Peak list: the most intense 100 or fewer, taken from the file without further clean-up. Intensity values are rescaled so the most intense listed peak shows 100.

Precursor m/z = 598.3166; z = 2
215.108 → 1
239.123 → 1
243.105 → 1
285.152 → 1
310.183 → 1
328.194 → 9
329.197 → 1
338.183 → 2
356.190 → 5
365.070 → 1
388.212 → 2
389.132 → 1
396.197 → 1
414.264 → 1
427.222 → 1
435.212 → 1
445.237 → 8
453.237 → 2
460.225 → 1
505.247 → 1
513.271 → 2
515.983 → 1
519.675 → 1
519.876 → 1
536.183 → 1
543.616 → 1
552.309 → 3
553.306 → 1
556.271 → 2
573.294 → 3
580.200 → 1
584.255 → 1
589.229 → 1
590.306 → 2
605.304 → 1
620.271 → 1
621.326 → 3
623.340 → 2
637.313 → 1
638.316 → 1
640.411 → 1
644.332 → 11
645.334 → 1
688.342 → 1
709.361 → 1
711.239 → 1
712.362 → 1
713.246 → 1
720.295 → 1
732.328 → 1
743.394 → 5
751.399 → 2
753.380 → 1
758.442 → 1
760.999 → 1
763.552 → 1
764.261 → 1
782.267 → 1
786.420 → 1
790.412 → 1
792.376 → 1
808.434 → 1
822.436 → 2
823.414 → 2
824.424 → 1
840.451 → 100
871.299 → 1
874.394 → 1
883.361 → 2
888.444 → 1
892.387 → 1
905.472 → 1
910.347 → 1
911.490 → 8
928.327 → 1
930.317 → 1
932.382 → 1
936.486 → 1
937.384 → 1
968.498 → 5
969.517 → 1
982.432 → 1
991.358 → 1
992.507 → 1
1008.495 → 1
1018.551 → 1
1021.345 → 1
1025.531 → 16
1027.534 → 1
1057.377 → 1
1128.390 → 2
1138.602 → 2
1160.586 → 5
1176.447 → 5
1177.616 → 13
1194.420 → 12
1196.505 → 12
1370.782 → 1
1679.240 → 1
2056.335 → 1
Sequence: GLGGAPVAQGPSGK, probability 0.99
Calculated monoisotopic mass: 1194.6357 Da
Error: -14.2 ppm
Backbone bonds with an ion: 12 of 13
Protein's organism: Periconia digitata
Peak annotations: y(9) (840.451) | y(12) (1025.531) | y(7) (644.332) | a(5) (328.194) | y(5) (445.237) | y(10) (911.490) | y(11) (968.498) | y(8) (743.394) | b(5) (356.190) | b(7) (552.309) | y(6) (573.294) | y(12)++ (513.271) | y(13) (1138.602) | y(9)-H2O (822.436) | b(8) (623.340) | y(6)-NH3 (556.271) | b(6) (453.237) | y(4) (388.212) | b(9) (751.399) | b(5)-H2O (338.183) | y(9)-NH3 (823.414) | b(4) (285.152) | a(5) isotope (329.197) | y(9)-NH3 isotope (824.424) | b(10)-H2O (790.412) | y(12)-NH3 (1008.495) | y(7) isotope (645.334) | b(11)-NH3 (888.444) | b(10) (808.434) | b(12) (992.507) | y(5)-H2O (427.222) | b(11) (905.472)

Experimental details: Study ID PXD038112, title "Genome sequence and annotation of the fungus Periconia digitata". The sample analysed here came from Periconia digitata. Cleavage enzyme: trypsin. Mass spectrometer: timsTOF Pro.